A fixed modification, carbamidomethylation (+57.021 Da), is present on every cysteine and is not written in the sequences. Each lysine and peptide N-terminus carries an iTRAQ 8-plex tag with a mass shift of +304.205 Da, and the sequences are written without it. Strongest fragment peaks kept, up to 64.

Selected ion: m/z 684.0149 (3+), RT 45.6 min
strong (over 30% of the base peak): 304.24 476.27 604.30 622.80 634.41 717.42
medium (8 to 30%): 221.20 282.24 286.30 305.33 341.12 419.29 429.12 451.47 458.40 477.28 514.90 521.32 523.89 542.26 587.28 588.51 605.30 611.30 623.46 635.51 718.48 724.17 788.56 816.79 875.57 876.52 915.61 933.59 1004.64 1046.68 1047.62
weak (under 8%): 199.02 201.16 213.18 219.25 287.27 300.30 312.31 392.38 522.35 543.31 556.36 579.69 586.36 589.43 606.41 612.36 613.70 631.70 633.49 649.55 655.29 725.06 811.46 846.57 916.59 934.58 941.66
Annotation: 604.30 y5+, 476.27 y4+, 634.41 b3+, 304.24 y2+, 717.42 y6+, 622.80 b9-H2O++, 588.51 b8++, 605.30 y5+ isotope, 724.17 b11++, 477.28 y4+ isotope, 718.48 y6+ isotope, 933.59 b6+, 915.61 b6-H2O+, 523.89 b7++, 875.57 y8+, 635.51 b3+ isotope, 521.32 b2+, 587.28 y5-NH3+, 1046.68 b7+, 419.29 y3+, 788.56 y7+, 816.79 b13++, 876.52 y8+ isotope, 1047.62 b7+ isotope, 286.30 y2-H2O+, 1004.64 y9+, 916.59 b6-H2O+ isotope, 522.35 b2+ isotope, 586.36 y5-H2O+, 846.57 b5+, 934.58 b6+ isotope, 392.38 b1+
Best candidate: SELPDSIESALQGDER
Posterior probability: 99%
Next best: none
Chemical formula: C78[13C]7H140N23[15N]O34; Monoisotopic mass: 2049.0169 Da; Bond coverage: 13 of 15; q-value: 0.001; Protein: E3 ubiquitin-protein ligase (Hectd1, D3ZLS5); Protein positions: 300-315; Neutral mass: 2049.023 Da

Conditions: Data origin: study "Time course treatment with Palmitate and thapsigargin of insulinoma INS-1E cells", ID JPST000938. Taxonomy: Rattus rattus. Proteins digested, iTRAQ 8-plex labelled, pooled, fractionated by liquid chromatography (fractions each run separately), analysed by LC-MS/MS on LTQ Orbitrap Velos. Conditions of this sample: material: INS-1E insulinoma cells; strain: INS-1E. Digestion was done with trypsin. Recorded with CID fragmentation (instrument: LTQ Orbitrap Velos). Fragment masses are of low resolution, good to about 0.5 m/z.